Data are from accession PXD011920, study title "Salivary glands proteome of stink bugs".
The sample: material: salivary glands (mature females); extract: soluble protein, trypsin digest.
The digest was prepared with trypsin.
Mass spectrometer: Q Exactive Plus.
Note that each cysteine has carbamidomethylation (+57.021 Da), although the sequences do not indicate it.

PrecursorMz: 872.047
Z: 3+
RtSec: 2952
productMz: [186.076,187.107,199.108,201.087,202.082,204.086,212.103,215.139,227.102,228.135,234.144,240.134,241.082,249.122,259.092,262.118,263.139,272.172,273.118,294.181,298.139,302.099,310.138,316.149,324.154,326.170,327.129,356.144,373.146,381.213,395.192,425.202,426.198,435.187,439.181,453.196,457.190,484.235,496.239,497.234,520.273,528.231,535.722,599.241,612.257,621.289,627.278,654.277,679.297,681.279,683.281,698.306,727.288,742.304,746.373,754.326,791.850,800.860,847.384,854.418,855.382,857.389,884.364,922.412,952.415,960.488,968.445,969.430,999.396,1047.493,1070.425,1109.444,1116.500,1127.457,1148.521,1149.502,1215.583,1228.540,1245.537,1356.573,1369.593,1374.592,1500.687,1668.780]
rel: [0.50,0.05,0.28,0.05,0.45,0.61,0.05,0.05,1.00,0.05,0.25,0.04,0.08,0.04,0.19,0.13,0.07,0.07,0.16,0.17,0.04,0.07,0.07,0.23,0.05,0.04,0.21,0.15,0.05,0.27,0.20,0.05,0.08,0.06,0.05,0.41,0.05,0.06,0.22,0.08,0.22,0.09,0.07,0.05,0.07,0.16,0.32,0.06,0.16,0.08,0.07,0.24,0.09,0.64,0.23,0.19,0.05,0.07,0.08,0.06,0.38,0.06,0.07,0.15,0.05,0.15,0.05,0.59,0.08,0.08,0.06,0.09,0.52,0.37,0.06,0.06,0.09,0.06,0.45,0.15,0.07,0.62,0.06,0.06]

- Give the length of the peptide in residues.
  Number of residues: 24.

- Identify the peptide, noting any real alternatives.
  SNAPNDVADEGGIEEFNLDMDFSK (0.99)

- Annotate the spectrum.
  202.08: b2, 212.10: PN internal, 228.14: NL internal, 234.14: y2, 241.08: EE-H2O internal, 259.09: EE internal, 262.12: FN internal, 273.12: b3, 302.10: DEG internal, 327.13: PND internal, 381.21: y3, 426.20: PNDV internal, 496.24: y4, 497.23: PNDVA internal, 599.24: b6, 612.26: PNDVAD internal, 627.28: y5, 681.28: b7-NH3, 698.31: b7, 742.30: y6, 855.38: y7, 884.36: b9, 952.42: y8-NH3, 969.43: y8, 1070.43: b11, 1109.44: b12-H2O, 1116.50: y9, 1127.46: b12, 1245.54: y10, 1356.57: y11-H2O, 1369.59: b14, 1374.59: y11

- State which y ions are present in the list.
  y2, y3, y4, y5, y6, y7, y8, y9, y10 and y11.

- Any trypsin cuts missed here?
  Zero missed sites.